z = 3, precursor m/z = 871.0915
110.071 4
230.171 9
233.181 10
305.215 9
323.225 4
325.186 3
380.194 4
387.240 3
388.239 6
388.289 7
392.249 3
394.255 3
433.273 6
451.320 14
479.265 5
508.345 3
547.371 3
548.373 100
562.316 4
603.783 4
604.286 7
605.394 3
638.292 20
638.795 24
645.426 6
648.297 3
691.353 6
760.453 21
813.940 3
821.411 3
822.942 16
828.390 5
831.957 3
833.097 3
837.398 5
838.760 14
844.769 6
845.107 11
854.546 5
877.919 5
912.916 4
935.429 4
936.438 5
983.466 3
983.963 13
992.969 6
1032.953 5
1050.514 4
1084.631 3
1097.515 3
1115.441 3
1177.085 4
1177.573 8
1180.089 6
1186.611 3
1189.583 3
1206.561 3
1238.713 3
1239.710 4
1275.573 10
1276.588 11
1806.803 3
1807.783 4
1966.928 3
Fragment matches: whole tag = 305.22; int. PQV = 325.19; int. PGPQ = 380.19; b1 = 433.27; y1 = 451.32; int. PGPQV = 479.27; y2 = 548.37; b2 = 562.32; b7++ = 603.78; b8-H3PO4++ = 638.29; b8-H3PO4++ M+1 = 638.80; b3 = 691.35; y4 = 760.45; b5 = 935.43; b5 M+1 = 936.44; b15-H3PO4++ = 983.47; y7 = 1084.63; b7 = 1206.56; y9 = 1238.71; y9 M+1 = 1239.71; b8-H3PO4 = 1275.57
Ranked matches:
  [+304.2071]-QEEEDRDS[+79.9663]PGPQVPDPK[+304.2071] (prob. 99%)
Chemical formula: C95[13C]14H174N25[15N]4O42P; Calculated monoisotopic mass: 2610.2460 Da; Matched intensity: 52%; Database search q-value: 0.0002; Source protein: Pleckstrin homology-like domain family B member 3 (PHLDB3, Q6NSJ2); Position in protein: 247-263; Protein's organism: Homo sapiens; Precursor neutral mass: 2610.253 Da; Stretches of unproven order: E4-D5, R6-D7, P9-G10, P11-V13, P14-D15

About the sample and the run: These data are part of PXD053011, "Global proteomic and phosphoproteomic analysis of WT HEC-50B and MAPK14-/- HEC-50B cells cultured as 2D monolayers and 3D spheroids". Species of origin: Homo sapiens. Conditions of this sample: strain: HEC-50B; material: cells; time: 12 days culture; extract: phosphopeptides (Fe-NTA enrichment); mixed conditions: wild type and MAPK14 knockout, 2D monolayer and 3D spheroid; fraction: 3. The peptides come from proteins digested with trypsin. The mass spectrometer used was Orbitrap Exploris 480, with HCD as the fragmentation method.